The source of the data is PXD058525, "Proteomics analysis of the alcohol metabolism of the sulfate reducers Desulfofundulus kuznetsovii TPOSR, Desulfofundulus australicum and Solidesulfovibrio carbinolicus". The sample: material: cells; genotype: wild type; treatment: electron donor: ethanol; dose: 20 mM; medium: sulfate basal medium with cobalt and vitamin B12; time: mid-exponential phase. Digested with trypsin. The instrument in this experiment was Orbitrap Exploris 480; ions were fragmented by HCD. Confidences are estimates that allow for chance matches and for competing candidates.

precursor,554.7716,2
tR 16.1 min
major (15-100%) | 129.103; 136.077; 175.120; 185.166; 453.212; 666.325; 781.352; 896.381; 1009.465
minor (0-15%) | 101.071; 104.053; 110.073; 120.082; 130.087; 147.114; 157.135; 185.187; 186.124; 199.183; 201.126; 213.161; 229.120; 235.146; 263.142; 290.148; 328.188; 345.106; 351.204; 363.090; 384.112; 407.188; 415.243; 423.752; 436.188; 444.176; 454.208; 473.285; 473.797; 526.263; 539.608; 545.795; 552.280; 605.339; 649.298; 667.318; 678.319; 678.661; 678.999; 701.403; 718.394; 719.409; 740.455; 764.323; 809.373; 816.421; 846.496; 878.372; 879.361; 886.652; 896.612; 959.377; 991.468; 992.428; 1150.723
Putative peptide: VLDDNVYDR
Chance of being right: 99%
Mods: none | Monoisotopic mass: 1107.5197 Da | Precursor mass error: +8.1 ppm | Observed mass: 1107.529 Da | Order not fixed by the main ion series: none
Interpreted peaks: y7 = 896.381 | a2 = 185.166 | y8 = 1009.465 | y6 = 781.352 | y5 = 666.325 | y1 = 175.120 | y3 = 453.212 | imm Y = 136.077 | b2 = 213.161 | internal-VY-CO = 235.146 | y4 = 552.280 | y7-NH3 = 879.361 | internal-DDNV = 444.176 | y7-H2O = 878.372 | y2 = 290.148 | y3-NH3 = 436.188 | internal-DDN = 345.106 | b3 = 328.188 | internal-LD = 229.120 | y5-NH3 = 649.298 | internal-VY = 263.142 | y6-NH3 = 764.323 | y8-NH3 = 992.428 | internal-LD-CO = 201.126